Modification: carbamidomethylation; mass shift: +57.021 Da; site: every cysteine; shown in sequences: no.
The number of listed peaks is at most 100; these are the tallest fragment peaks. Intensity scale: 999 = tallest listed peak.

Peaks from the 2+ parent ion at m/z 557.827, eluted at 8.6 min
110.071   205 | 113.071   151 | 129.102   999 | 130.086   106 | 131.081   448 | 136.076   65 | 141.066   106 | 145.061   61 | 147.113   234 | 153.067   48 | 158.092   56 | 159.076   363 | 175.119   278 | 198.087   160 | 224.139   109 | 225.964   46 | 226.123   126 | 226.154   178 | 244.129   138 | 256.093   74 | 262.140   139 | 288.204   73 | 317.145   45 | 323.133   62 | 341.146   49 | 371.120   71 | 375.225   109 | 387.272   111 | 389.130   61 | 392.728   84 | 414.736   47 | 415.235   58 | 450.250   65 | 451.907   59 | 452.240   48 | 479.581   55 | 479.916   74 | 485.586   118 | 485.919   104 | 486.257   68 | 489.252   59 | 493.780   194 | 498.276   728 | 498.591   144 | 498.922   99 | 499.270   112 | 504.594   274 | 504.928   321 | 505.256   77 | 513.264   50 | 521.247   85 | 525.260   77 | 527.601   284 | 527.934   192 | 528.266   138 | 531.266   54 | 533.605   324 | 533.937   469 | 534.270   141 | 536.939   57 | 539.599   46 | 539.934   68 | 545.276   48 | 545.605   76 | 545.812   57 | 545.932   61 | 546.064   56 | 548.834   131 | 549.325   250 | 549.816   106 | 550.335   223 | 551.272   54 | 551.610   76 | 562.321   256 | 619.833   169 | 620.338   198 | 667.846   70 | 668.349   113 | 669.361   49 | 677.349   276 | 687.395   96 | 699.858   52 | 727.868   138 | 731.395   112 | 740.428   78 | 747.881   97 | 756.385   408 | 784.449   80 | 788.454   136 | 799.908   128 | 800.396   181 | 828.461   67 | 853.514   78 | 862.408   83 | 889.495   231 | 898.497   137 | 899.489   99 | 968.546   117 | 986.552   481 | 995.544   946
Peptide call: KPTSVQVLDK (firm)
PTMs: none
Elemental formula: C49H87N13O16
Cleavages seen: 6 of 9
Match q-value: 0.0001
Fragment assignments: 147.113 y(1), 262.140 y(2), 375.225 y(3), 788.454 y(7), 889.495 y(8), 986.552 y(9), 493.780 y(9)(2+), 226.154 b(2), 740.428 b(7), 853.514 b(8), 968.546 b(9), 129.102 y(1)-H2O, 130.086 y(1)-NH3, 244.129 y(2)-H2O, 549.325 parent-NH3(2+)
Probable co-eluting peptide: ASGTNDKPGGPHYVLR, charge 3, m/z 556.95; its peaks: 159.076 b(2), 175.119 y(1), 288.204 y(2), 317.145 b(4), 387.272 y(3), 550.335 y(4), 687.395 y(5), 784.449 y(6), 995.544 y(9)

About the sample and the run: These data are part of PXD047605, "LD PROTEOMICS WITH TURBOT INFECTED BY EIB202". Sample origin: Scophthalmus maximus. Conditions of this sample: material: liver lipid droplets; time: 48 hours post-injection; treatment: PBS injection (control). Cleavage enzyme: trypsin. The instrument in this experiment was Q Exactive HF; ions were fragmented by HCD.